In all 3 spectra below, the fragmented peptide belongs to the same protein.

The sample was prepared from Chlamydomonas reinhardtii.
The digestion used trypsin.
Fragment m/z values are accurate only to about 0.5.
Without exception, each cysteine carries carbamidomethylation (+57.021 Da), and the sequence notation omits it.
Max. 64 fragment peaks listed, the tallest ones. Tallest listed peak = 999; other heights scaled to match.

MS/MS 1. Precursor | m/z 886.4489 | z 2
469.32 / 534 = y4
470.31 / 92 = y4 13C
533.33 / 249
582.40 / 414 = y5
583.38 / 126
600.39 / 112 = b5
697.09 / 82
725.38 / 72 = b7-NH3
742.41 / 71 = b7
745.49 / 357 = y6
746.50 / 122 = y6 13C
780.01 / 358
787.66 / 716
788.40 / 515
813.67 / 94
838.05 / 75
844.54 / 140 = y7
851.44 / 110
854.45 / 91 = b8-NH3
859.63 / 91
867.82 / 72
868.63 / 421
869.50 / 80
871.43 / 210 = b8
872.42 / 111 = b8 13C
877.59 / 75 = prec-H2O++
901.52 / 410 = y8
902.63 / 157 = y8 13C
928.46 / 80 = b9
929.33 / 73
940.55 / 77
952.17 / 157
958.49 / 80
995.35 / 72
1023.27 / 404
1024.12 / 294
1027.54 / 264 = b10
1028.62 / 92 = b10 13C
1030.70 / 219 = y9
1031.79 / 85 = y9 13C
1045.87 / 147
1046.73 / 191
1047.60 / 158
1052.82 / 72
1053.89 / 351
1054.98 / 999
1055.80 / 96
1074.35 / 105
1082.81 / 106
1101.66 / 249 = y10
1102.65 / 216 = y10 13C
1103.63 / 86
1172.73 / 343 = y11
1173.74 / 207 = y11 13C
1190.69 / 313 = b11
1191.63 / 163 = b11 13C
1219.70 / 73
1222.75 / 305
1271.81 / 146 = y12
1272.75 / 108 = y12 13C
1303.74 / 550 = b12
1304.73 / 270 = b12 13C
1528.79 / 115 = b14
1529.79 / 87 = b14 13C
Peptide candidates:
1. NAEWVAAEGVYLPQPK | secure

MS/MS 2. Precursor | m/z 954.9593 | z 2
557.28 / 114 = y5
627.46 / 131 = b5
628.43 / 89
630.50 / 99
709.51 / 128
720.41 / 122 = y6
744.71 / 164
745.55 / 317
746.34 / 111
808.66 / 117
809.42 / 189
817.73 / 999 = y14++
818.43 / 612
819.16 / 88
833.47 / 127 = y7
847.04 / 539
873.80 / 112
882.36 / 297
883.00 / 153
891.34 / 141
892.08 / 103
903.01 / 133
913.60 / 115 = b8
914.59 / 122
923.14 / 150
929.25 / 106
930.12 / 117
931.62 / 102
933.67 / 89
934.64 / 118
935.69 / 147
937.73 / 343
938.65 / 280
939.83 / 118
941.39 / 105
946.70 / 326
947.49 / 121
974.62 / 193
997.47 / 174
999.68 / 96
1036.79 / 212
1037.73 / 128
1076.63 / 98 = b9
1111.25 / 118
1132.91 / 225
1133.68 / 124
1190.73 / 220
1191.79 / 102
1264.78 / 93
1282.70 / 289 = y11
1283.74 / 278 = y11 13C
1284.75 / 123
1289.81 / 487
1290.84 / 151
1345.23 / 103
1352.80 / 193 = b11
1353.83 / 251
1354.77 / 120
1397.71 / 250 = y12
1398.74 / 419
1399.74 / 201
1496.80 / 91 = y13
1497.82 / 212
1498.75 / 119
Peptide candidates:
1. FKHVDTNAYLYSHDAK | secure

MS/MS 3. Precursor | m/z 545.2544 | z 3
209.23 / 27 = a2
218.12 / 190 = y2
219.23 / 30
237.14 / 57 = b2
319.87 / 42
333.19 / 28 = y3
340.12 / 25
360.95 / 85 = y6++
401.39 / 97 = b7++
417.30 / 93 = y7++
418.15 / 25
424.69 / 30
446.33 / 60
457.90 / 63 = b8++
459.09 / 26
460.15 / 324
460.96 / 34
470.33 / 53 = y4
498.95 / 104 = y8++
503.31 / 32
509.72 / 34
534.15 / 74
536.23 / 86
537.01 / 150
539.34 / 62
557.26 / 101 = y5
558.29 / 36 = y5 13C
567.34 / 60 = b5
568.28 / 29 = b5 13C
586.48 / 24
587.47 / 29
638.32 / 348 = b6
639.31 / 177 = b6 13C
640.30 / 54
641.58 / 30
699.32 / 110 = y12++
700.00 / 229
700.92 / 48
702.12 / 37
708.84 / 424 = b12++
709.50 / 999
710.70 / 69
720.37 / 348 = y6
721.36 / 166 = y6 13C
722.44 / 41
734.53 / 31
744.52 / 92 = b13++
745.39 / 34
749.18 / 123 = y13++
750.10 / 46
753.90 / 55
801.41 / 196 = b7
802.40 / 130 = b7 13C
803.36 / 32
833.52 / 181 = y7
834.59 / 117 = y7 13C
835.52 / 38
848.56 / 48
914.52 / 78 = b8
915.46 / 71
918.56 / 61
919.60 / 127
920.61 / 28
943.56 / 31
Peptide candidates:
1. HVDTNAYLYSHDAK | secure

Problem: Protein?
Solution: MIR domain-containing protein (CHLRE_13g571750v5, A8HSJ6).

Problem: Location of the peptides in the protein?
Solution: FKHVDTNAYLYSHDAK (159-174), HVDTNAYLYSHDAK (161-174), NAEWVAAEGVYLPQPK (194-209).

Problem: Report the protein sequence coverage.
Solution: 14% of the protein: 32 of 221 residues.